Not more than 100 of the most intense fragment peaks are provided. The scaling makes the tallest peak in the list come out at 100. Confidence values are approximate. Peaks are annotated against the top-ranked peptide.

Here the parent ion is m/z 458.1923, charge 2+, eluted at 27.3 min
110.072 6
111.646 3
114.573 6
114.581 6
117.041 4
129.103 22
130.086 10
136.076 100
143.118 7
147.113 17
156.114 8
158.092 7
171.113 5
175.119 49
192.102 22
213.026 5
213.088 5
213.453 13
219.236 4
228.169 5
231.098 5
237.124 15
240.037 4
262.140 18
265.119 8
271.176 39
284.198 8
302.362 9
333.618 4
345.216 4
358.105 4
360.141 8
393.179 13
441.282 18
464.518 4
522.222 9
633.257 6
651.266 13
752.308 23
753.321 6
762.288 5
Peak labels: y(1)-H2O 129.10, y(1)-NH3 130.09, imm Y 136.08, y(1) 147.11, internal TE-H2O 213.09, internal TE 231.10, a(2) 237.12, y(2) 262.14, b(2) 265.12, internal TEE 360.14, y(3) 393.18, y(4) 522.22, y(5)-H2O 633.26, y(5) 651.27, y(6) 752.31
Candidates:
* YTEEMDK, 99%
Share of listed intensity explained: 52% | Bond coverage: 6 of 6 | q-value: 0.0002 | Neutral mass: 914.370 Da | Stretches of unproven order: none

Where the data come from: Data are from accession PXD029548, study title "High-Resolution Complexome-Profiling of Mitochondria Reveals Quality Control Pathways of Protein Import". Derived from Saccharomyces cerevisiae. Mitochondria (1 mg) isolated by differential centrifugation, solubilised in 1% digitonin, separated by blue native gradient PAGE, cryo-sliced (300 µm); slices digested and analysed by LC-MS/MS on an Orbitrap Exploris 480. Sample conditions: material: isolated mitochondria; extract: digitonin-solubilised protein complexes, blue native gel slice; fraction: gel slice 113. Proteins were digested with trypsin. For these measurements the instrument was Orbitrap Exploris 480.